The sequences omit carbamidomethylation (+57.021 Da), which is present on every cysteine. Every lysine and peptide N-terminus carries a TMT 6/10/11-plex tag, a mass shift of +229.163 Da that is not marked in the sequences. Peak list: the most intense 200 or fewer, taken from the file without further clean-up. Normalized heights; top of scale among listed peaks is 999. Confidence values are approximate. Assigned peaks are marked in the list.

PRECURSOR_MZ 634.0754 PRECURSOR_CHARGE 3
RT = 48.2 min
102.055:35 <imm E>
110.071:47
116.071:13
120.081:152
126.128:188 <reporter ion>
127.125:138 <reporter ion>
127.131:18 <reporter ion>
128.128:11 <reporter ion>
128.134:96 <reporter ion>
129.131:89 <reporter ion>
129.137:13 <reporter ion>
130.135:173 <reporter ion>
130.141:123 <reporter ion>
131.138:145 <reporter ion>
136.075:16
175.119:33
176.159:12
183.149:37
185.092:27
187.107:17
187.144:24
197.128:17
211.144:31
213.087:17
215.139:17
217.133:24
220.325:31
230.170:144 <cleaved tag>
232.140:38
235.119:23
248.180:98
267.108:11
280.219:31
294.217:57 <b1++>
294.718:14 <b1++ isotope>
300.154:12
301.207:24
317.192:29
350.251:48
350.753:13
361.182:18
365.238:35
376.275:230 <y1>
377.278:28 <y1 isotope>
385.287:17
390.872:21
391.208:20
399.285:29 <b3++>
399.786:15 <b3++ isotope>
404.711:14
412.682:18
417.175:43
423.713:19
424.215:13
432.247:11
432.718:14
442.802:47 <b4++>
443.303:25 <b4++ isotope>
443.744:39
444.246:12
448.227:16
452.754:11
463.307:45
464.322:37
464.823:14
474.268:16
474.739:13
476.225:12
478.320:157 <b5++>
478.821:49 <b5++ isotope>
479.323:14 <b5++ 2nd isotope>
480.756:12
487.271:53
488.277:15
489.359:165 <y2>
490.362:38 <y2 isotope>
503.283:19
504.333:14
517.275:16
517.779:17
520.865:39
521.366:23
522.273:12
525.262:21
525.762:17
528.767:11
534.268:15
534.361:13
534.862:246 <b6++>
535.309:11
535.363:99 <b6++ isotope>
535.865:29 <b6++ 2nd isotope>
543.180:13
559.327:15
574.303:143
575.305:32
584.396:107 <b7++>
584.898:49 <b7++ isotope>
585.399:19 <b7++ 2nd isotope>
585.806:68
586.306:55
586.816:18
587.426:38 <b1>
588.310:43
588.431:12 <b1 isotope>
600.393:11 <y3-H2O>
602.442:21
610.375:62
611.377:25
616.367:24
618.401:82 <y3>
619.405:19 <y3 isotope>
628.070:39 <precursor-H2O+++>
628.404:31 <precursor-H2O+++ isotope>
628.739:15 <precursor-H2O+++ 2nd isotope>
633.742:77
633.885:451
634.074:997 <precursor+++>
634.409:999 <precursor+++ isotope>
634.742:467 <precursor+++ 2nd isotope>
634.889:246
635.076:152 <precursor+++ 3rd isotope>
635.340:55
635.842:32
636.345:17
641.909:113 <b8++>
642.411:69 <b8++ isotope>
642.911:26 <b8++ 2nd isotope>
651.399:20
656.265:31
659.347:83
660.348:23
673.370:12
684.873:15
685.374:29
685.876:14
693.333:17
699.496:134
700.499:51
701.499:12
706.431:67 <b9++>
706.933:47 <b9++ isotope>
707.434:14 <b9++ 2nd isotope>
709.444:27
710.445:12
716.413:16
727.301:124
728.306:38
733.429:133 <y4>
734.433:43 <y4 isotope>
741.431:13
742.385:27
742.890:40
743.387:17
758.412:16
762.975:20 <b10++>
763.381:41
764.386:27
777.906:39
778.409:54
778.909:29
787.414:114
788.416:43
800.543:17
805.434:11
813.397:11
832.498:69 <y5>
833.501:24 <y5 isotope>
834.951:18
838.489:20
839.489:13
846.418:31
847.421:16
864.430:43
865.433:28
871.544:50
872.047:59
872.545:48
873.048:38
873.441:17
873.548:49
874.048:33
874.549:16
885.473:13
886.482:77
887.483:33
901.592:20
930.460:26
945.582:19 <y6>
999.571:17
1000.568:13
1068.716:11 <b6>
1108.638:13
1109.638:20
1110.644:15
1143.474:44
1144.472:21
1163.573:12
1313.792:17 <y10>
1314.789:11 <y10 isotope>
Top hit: KPLSALVDELK
Reliability: confident
Competing matches: n/a
Elemental formula: C79[13C]12H157N16[15N]3O23
Calculated mass: 1899.2013 Da
Precursor mass error: +1.6 ppm
Share of listed intensity explained: 55%
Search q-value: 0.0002
Precursor neutral mass: 1899.204 Da
Stretches of unproven order: P2-L3
Probably co-isolated: TIDGGNVLTTPILK, 3+, precursor 634.06. Ions: 559.33 -> b3, 602.44 -> y3, 673.37 -> b5, 699.50 -> y4, 787.41 -> b6, 800.54 -> y5, 886.48 -> b7, 901.59 -> y6, 999.57 -> b8

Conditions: Biological source: Oceanidesulfovibrio marinus. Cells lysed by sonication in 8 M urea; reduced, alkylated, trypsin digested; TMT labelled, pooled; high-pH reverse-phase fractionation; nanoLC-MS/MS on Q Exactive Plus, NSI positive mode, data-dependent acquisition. Experimental condition: run type: fraction series; strain: CS1; material: cells. The sample was digested using trypsin. MS instrument: Q Exactive Plus | fragmentation: HCD.